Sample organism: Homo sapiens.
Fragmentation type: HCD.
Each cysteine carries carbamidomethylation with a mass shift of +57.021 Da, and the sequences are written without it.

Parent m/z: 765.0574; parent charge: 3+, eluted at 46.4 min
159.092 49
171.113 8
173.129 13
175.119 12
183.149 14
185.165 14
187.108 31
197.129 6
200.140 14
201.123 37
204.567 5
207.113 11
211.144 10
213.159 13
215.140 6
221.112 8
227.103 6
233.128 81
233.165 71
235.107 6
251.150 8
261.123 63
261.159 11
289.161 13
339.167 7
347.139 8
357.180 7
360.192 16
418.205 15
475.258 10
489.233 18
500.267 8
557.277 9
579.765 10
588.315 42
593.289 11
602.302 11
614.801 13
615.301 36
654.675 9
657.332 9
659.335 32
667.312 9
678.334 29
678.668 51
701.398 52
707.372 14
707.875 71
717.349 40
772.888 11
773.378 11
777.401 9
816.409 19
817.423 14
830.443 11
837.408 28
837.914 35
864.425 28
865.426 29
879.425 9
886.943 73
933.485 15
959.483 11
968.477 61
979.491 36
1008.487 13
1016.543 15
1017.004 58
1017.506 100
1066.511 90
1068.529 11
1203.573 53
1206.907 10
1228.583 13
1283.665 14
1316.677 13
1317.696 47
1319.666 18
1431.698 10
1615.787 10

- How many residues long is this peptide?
  19 residues in total.

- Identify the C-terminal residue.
  Residue: arginine (R).

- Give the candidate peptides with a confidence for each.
  IFPYVELDLHSYDLGIENR
How sure: firm, 99%

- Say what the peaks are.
  y_1 175.119; a_2 233.165; b_2 261.159; y_2 289.161; internal IEN-18 339.167; internal IEN 357.180; internal PYV 360.192; y_3 418.205; internal PYVE 489.233; y_5 588.315; y_10-18^2+ 593.289; y_10^2+ 602.302; y_17^3+ 678.334; y_17^3+ 13C 678.668; y_6 701.398; internal PYVELD 717.349; y_13^2+ 772.888; y_7 816.409; y_14^2+ 837.408; y_14^2+ 13C 837.914; y_15^2+ 886.943; b_8-18 959.483; y_16^2+ 968.477; y_8 979.491; y_17-17^2+ 1008.487; y_17^2+ 1017.004; y_17^2+ 13C 1017.506; y_9 1066.511; y_10 1203.573; y_11 1316.677; y_12 1431.698